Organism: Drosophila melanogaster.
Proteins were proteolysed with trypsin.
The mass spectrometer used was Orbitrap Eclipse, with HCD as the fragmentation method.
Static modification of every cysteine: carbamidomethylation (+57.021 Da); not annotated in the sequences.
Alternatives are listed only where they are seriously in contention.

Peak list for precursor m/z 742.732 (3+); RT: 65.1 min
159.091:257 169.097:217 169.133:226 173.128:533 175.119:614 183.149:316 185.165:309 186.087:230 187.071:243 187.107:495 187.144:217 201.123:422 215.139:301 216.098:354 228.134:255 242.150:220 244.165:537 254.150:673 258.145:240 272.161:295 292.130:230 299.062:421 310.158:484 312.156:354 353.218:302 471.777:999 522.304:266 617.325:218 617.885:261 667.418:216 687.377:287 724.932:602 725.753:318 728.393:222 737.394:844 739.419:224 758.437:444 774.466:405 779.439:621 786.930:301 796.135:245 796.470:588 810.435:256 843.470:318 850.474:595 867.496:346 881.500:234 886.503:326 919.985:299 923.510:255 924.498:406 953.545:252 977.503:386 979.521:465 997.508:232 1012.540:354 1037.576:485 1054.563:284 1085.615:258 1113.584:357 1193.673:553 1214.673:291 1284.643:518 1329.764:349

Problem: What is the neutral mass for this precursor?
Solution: From (m/z − 1.00728) × 3 we get 2225.174 Da.

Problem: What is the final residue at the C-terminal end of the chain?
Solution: It is arginine (R).

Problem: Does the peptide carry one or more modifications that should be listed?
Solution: Yes, the peptide bears cyclisation to pyroglutamate on the N-terminus.

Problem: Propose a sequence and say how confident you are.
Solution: (-17.03)-QLCRLVGITMEVRGLENVR
Probability: 0.99

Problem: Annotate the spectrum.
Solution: 175.119 -> y1, 254.150 -> int. GIT-H2O, 272.161 -> int. GIT, 471.777 -> y8 2+, 687.377 -> y6, 728.393 -> y13-H2O 2+, 737.394 -> y13 2+, 786.930 -> y14 2+, 810.435 -> b7, 843.470 -> y7, 919.985 -> b16 2+, 923.510 -> b8, 1054.563 -> y9-NH3, 1284.643 -> b11

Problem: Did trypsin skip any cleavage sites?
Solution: Cleavage was missed after R4 and R13, for a total of 2.

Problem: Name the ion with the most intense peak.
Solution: The peak at m/z 471.777 is y8 2+: the last 8 residues (VRGLENVR), charge 2+.